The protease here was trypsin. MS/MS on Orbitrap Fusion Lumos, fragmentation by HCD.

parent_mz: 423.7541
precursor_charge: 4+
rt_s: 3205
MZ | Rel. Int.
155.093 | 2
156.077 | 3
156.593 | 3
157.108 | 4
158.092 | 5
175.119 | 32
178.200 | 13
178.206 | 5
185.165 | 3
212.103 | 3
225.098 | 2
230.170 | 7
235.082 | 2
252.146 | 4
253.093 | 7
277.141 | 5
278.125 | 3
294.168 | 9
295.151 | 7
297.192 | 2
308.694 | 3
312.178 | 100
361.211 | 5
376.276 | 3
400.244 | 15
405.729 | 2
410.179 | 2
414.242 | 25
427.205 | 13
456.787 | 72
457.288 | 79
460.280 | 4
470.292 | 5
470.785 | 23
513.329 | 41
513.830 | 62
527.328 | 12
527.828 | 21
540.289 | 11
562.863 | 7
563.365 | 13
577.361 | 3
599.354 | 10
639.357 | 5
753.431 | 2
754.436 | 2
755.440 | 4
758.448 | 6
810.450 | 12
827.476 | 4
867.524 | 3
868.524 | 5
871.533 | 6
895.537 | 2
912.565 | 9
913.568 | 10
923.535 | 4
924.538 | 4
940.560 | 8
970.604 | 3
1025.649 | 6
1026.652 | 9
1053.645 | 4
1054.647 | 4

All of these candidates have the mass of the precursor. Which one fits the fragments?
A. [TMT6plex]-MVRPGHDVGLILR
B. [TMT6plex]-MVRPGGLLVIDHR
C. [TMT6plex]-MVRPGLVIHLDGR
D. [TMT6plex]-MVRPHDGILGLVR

Answer B: [TMT6plex]-MVRPGGLLVIDHR.

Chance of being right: 99%
Interpreted peaks:
  156.593 y2++
  157.108 y1-H2O
  158.092 y1-NH3
  175.119 y1
  212.103 internal PGG
  230.170 intact tag
  294.168 y2-H2O
  295.151 y2-NH3
  308.694 b3++
  312.178 y2
  361.211 b1
  405.729 b6-NH3++
  410.179 y3-NH3
  414.242 b6++
  427.205 y3
  460.280 b2
  470.785 b7++
  527.328 b8++
  540.289 y4
  599.354 b3-NH3
  639.357 y5
  753.431 b5-NH3
  810.450 b6-NH3
  827.476 b6
  912.565 a7
  913.568 a7 iso1
  923.535 b7-NH3
  924.538 b7-NH3 iso1
  940.560 b7
  1025.649 a8
  1053.645 b8
  1054.647 b8 iso1